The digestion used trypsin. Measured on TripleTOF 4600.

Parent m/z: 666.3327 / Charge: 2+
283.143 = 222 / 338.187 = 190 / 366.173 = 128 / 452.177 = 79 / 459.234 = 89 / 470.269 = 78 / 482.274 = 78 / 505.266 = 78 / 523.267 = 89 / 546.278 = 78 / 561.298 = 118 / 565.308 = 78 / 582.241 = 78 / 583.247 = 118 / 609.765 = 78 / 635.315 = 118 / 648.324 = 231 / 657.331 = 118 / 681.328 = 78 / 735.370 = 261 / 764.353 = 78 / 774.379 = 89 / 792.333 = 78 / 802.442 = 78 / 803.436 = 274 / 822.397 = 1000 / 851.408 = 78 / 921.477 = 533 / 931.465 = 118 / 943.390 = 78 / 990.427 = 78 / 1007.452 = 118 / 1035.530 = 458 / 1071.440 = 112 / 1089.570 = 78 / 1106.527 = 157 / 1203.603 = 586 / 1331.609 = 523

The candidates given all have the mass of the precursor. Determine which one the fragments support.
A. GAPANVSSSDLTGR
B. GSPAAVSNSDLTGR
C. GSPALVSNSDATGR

A. A count of matched b and y ions gives 7 for A, 2 for B and 0 for C.

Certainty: 0.99
Assigned peaks:
822.40	y8
1203.60	y12
921.48	y9
735.37	y7
648.32	y6
283.14	int(PAN)
1106.53	y11
561.30	y5
657.33	precursor-H2O²⁺